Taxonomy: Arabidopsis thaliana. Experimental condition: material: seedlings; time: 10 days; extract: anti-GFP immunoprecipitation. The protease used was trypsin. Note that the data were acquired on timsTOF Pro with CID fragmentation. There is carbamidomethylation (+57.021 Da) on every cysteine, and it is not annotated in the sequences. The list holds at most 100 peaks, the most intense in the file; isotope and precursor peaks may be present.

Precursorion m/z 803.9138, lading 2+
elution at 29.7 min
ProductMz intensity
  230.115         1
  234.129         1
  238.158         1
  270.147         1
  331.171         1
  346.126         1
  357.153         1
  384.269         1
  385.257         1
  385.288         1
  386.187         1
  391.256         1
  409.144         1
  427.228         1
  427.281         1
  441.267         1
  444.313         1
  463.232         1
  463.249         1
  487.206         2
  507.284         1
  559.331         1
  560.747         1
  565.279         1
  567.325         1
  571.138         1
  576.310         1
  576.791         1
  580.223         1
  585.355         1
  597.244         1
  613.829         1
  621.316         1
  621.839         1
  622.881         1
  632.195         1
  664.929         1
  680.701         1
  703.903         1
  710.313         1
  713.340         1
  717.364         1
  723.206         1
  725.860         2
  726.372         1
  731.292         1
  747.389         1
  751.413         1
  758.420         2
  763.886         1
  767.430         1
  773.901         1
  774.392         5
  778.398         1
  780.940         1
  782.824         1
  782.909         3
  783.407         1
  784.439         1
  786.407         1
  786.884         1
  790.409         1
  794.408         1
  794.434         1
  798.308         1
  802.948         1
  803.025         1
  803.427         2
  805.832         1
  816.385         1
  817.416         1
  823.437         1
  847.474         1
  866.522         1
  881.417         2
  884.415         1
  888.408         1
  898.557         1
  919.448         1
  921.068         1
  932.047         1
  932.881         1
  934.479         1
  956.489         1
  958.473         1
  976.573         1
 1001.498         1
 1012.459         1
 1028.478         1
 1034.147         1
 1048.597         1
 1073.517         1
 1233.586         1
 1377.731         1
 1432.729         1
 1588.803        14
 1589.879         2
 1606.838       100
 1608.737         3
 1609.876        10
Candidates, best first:
1. NFCVLREEDIRR (60%)
Labelled peaks:
- y3-NH3, 427.281
- y3, 444.313
- y4, 559.331
- b6, 790.409
- y6, 817.416
- b7, 919.448
- y7-NH3, 956.489